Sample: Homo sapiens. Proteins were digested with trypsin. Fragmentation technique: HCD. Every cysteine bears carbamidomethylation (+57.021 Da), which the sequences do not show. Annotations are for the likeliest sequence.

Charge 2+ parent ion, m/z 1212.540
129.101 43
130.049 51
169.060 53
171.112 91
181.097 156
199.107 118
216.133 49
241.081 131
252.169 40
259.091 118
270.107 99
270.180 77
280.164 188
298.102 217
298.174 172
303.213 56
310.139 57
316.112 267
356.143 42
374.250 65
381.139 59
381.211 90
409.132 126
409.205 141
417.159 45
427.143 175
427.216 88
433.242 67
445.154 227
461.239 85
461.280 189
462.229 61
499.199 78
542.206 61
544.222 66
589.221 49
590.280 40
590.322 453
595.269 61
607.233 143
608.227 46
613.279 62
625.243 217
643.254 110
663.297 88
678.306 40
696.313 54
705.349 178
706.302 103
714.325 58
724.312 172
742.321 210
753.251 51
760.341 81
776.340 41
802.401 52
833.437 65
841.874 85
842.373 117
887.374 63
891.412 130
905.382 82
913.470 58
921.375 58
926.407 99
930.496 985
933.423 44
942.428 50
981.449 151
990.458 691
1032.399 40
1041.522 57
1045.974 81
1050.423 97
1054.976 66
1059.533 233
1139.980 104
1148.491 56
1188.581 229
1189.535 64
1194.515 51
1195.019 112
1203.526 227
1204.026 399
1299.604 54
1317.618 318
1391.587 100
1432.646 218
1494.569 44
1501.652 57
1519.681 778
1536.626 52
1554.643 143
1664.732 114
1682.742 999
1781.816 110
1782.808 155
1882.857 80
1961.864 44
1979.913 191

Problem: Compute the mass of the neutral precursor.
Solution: 2423.065 Da, i.e. (m/z − 1.00728) × 2.

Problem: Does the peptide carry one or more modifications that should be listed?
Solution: The answer is no.

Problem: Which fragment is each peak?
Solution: 303.213: y2 +RK; 374.250: y3 +A; 461.280: y4 +S; 590.322: y5 +E; 705.349: y6 +D; 833.437: y7 +K; 930.496: y8 +P; 1059.533: y9 +E; 1188.581: y10 +E; 1317.618: y11 +E; 1432.646: y12 +D; 1519.681: y13 +S; 760.341: y13^2; 1682.742: y14 +Y; 841.874: y14^2; 1781.816: y15 +V; 891.412: y15^2; 1882.857: y16 +T; 1979.913: y17 +P; 990.458: y17^2; 1054.976: y18^2 +E; 316.112: b3 +EGE; 445.154: b4 +E; 542.206: b5 +P; 643.254: b6 +T; 742.321: b7 +V; 905.382: b8 +Y; 1494.569: b13; 129.101: y1-H2O; 913.470: y8-NH3; 1041.522: y9-H2O; 1299.604: y11-H2O; 1664.732: y14-H2O; 933.423: y16-NH3^2; 981.449: y17-H2O^2; 1045.974: y18-H2O^2; 169.060: b2-H2O; 298.102: b3-H2O; 427.143: b4-H2O; 625.243: b6-H2O; 724.312: b7-H2O; 887.374: b8-H2O; 417.159: a4; 714.325: a7; 1203.526: parent-H2O^2; 1204.026: parent-NH3^2; 171.112: internal-PT-CO; 181.097: internal-PT-H2O; 199.107: internal-PT; 241.081: internal-EE-H2O; 259.091: internal-EE; 280.164: internal-PTV-H2O; 298.174: internal-PTV; 356.143: internal-EEP; 427.216: internal-EPTV; 461.239: internal-PTVY; 663.297: internal-PTVYSD; 842.373: y14^2 iso1; 1782.808: y15 iso1

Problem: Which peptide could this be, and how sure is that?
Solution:
1. EGEEPTVYSDEEEPKDESARK	99%

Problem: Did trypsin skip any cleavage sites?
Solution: The number of missed sites is 2: after K15 and R20.

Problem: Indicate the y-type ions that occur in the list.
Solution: y2, y3, y4, y5, y6, y7, y8, y9, y10, y11, y12, y13, y14, y15, y16, y17 and y18.

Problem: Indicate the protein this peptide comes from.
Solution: Membrane-associated progesterone receptor component 1 (PGRMC1, O00264), residues 173 to 193.